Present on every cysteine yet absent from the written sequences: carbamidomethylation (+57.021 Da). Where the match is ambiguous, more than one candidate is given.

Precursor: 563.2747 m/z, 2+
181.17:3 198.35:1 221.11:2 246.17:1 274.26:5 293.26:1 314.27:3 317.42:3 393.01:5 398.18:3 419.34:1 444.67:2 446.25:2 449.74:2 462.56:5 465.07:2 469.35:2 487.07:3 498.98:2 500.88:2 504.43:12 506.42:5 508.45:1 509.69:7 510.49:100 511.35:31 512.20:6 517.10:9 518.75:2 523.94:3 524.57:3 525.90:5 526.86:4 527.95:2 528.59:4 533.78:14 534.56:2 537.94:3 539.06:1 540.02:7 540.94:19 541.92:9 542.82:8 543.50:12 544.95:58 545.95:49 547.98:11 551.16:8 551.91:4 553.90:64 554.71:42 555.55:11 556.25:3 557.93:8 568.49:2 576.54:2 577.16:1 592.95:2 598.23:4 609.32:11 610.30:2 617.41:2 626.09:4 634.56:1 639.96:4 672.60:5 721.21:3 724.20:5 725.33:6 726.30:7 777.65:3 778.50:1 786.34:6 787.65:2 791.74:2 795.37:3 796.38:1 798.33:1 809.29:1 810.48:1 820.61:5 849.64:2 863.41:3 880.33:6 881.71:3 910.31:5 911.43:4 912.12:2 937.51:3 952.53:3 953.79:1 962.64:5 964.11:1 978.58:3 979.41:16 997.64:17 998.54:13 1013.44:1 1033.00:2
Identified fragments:
246.17	y(2)
398.18	y(7) 2+
446.25	y(4)
517.10	b(5)
553.90	precursor-H2O 2+
609.32	y(5)
610.30	y(5) isotope
795.37	y(7)
796.38	y(7) isotope
809.29	b(7)
863.41	b(8)-NH3
880.33	b(8)
910.31	y(8)
979.41	b(9)
Peptide: KSDADYEAVK - almost certain
Modifications: none | Theoretical neutral mass: 1124.5350 Da | Precursor error: -0.1 ppm | Matched intensity: 17% | Precursor neutral mass: 1124.535 Da | Order not shown by the fragments: K1-S2, A4-D5

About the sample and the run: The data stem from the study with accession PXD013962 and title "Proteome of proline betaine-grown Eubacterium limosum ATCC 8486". The sample was sourced from Eubacterium limosum. Sample details: strain: ATCC 8486; material: cells; medium: defined medium with 50 mM proline betaine; treatment: growth substrate proline betaine. Digestion protease: trypsin. Spectra were acquired on Orbitrap Fusion. Fragments were measured at unit resolution, so match them within 0.5 m/z.